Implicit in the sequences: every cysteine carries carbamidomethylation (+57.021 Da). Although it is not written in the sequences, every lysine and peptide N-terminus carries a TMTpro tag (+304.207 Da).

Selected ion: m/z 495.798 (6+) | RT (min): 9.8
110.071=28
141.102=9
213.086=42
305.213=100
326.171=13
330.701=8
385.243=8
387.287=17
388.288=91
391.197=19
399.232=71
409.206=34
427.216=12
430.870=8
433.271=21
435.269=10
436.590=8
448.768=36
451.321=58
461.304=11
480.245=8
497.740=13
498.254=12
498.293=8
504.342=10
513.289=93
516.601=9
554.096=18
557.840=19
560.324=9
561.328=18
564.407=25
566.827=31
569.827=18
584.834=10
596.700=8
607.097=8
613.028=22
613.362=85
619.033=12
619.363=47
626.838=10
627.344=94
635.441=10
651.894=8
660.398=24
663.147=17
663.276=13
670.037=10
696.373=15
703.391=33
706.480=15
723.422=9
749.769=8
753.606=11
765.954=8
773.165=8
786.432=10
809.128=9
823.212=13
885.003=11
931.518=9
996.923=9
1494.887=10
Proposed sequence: QQVHVELDVAKPDLT(-18.01)AALK (low, 50%) or QQVHVELDVAKPD(-18.01)LTAALK (very low, 35%) or none of these (very low, 15%)
The fragments leave the site open.
Neutral mass: 2968.744 Da
Assignments (best match):
  451.321 y1 +K
  564.407 y2 +L
  635.441 y3 +A
  706.480 y4 +A
  557.840 y8++
  433.271 b1 +Q
  561.328 b2 +Q
  660.398 b3 +V
  399.232 b4++ +H
  448.768 b5++ +V
  513.289 b6++ +E
  569.827 b7++ +L
  627.344 b8++ +D
  619.363 b11+++ +VAK
  703.391 b10-H2O++
  213.086 PD internal
  326.171 PDL internal
  409.206 PDLT(-18.01) internal
  480.245 PDLT(-18.01)A internal
  504.342 AK internal
  110.071 immonium H
  305.213 cleaved tag

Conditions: The sample is from Homo sapiens. Urea lysis, LysC/trypsin digestion, HLB desalting, TMT labelling with a pooled internal standard per batch, high-pH reversed-phase offline fractionation, nano C18 180-min gradient, data-dependent HCD MS/MS on Orbitrap Astral. Recorded for this sample: run type: fraction series; material: spinal cord tissue; extract: high-pH reversed-phase peptide fraction; fraction: 06. The peptides come from proteins digested with trypsin. These are HCD spectra acquired on Orbitrap Astral.